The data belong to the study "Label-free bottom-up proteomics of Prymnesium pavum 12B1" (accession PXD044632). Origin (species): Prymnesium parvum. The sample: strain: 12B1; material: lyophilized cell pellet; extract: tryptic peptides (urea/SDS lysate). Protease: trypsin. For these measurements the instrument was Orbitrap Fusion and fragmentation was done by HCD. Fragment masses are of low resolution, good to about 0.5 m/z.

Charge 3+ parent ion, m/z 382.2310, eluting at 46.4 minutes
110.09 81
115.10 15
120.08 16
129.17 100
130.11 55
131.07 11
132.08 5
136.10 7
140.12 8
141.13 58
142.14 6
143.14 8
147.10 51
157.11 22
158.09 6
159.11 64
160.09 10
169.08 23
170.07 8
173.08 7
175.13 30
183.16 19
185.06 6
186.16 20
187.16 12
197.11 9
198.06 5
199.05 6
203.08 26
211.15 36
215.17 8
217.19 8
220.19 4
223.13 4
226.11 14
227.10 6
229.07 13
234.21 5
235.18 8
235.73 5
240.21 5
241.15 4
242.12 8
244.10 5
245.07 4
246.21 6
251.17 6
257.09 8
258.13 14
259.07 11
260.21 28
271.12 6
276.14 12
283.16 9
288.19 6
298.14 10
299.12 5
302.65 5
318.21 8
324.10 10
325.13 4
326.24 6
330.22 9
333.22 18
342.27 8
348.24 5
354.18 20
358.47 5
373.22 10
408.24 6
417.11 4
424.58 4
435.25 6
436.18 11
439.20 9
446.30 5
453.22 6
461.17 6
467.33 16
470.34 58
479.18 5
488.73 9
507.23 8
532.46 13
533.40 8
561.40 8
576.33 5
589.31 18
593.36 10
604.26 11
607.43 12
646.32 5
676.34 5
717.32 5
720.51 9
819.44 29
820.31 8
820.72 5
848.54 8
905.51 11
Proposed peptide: APAGGALHPLLK
Confidence in the match: very strong, 99%
Modified residues: none
Chemical formula: C53H89N15O13
Calculated mass: 1143.6764 Da
Precursor mass error: -4.6 ppm
Bonds covered: 10 of 11
From protein: phenylalanine--tRNA ligase (AB1Y20_001327, A0AB34KAJ1)
Species: Prymnesium parvum
Measured neutral mass: 1143.671 Da
Peak annotations: 147.10 (y(1)), 260.21 (y(2)), 373.22 (y(3)), 470.34 (y(4)), 607.43 (y(5)), 720.51 (y(6)), 848.54 (y(8)), 905.51 (y(9)), 488.73 (y(10)^2+), 169.08 (b(2)), 240.21 (b(3)), 354.18 (b(5)), 129.17 (y(1)-H2O), 141.13 (a(2)), 110.09 (imm H)